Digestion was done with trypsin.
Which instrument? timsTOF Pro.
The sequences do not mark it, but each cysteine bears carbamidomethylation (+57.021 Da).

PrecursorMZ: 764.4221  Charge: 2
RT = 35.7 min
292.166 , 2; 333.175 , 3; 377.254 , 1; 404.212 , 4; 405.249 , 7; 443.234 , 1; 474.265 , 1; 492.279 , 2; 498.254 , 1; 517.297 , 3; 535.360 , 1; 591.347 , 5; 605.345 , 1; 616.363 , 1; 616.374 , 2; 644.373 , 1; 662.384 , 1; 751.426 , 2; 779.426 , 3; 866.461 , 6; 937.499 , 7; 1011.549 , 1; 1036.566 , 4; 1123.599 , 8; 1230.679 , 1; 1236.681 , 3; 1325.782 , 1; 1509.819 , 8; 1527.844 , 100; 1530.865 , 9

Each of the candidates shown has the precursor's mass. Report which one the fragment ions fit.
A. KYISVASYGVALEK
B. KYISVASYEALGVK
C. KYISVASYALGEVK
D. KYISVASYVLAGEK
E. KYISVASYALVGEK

The answer is D, KYISVASYVLAGEK. The number of matched b and y ions is 12 for A, 12 for B, 12 for C, 16 for D and 13 for E.

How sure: very high
Fragment assignments:
| m/z | ion |
|---|---|
| 333.175 | y(3) +GEK |
| 404.212 | y(4) +A |
| 517.297 | y(5) +L |
| 616.363 | y(6) +V |
| 779.426 | y(7) +Y |
| 866.461 | y(8) +S |
| 937.499 | y(9) +A |
| 1036.566 | y(10) +V |
| 1123.599 | y(11) +S |
| 1236.681 | y(12) +I |
| 292.166 | b(2) +KY |
| 405.249 | b(3) +I |
| 492.279 | b(4) +S |
| 591.347 | b(5) +V |
| 662.384 | b(6) +A |
| 1011.549 | b(9) +SYV |
| 474.265 | b(4)-H2O |
| 644.373 | b(6)-H2O |
| 377.254 | a(3) |
| 1527.844 | p |